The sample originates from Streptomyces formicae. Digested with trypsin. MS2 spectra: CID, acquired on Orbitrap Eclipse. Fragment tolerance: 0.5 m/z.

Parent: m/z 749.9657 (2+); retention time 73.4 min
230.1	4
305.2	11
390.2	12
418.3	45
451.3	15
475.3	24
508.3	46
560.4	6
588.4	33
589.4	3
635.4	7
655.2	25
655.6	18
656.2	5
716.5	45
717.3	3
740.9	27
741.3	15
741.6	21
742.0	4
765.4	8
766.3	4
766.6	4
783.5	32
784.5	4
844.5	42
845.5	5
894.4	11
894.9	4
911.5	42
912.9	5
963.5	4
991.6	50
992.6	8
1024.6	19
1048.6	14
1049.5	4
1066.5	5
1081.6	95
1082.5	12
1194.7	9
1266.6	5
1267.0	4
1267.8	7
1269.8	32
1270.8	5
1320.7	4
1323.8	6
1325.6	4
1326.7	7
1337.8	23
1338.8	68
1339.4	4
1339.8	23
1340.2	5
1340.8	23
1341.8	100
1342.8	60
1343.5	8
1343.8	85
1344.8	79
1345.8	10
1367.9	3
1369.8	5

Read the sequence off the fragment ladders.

The precursor at m/z 749.9657, charge 2+, has a neutral mass of 1497.917 Da.

Start at 19.018 (water plus a proton) and follow the y series from the C-terminus:
y1 451.3: +432.3 = K(+304.21)
y2 508.3: +57.0 = G
y3 655.2: +146.9 = F
y4 783.5: +128.3 = Q
y5 911.5: +128.0 = Q
y6 1024.6: +113.1 = L/I
y7 1081.6: +57.0 = G
From: last y ion; to: whole peptide (MH+); difference: 417.3 = L/I with the terminal +304.21

b series, read from the N-terminus, beginning at a proton (1.007):
b1 418.3: +417.3 = L/I with the terminal +304.21
b2 475.3: +57.0 = G
b3 588.4: +113.1 = L/I
b4 716.5: +128.1 = Q
b5 844.5: +128.0 = Q
b6 991.6: +147.1 = F
b7 1048.6: +57.0 = G
From the last b ion to the whole peptide (MH+ - H2O): 432.3 = K(+304.21)

The matched peptide reads [TMTpro]-LGLQQFGK[TMTpro] and has a calculated mass of 1497.916 Da. The steps do not tell L from I, so the letters chosen there are not shown by the ladders.

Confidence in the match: confident, 99%
Identified fragments:
m/z 1081.6: y7
m/z 991.6: b6
m/z 508.3: y2
m/z 418.3: b1
m/z 716.5: b4
m/z 911.5: y5
m/z 844.5: b5
m/z 588.4: b3
m/z 783.5: y4
m/z 740.9: prec-H2O 2+
m/z 655.2: y3
m/z 475.3: b2
m/z 1024.6: y6
m/z 451.3: y1
m/z 1048.6: b7
m/z 1082.5: y7 isotope
m/z 390.2: a1
m/z 992.6: b6 isotope
m/z 765.4: y4-H2O
m/z 560.4: a3
m/z 845.5: b5 isotope
m/z 963.5: a6
m/z 766.3: y4-H2O isotope
m/z 784.5: y4 isotope
m/z 1049.5: b7 isotope
m/z 717.3: b4 isotope
m/z 589.4: b3 isotope